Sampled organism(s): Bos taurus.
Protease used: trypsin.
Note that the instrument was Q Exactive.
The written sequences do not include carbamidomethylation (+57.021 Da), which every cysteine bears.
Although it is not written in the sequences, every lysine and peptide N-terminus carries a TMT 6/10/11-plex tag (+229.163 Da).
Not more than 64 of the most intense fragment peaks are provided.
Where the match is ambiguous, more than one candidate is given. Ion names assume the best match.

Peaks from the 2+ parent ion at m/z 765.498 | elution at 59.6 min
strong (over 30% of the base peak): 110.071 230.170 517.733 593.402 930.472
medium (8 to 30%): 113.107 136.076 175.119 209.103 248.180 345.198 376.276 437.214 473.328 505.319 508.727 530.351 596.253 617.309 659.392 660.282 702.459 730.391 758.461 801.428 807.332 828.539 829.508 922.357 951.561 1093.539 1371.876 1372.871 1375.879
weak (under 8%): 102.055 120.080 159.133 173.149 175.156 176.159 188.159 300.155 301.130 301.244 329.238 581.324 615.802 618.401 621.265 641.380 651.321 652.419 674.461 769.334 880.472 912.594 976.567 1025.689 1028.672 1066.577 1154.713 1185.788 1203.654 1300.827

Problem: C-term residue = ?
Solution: Lysine (K)

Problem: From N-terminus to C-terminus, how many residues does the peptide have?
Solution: Residues: 7.

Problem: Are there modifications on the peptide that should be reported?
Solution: No, none to report.

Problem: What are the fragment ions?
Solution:
ion	m/z
imm. E	102.055
cleaved tag	230.170
b1	345.198
y1	376.276
y2	505.319
y6++	593.402
y3	618.401
a2	674.461
b2	702.459
y5	828.539
b4	912.594
b6	1154.713
y6	1185.788

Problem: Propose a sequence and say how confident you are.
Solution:
#1 DKLPLEK (confidence 90%)
#2 DKPLLEK (confidence 5%)

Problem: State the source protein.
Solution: Histone acetyltransferase (KAT2B, A0A3Q1MLT2), residues 313 to 319.

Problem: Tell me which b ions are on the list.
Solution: b1, b2, b4 and b6.

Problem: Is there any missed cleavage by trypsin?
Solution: 1 missed: after K2.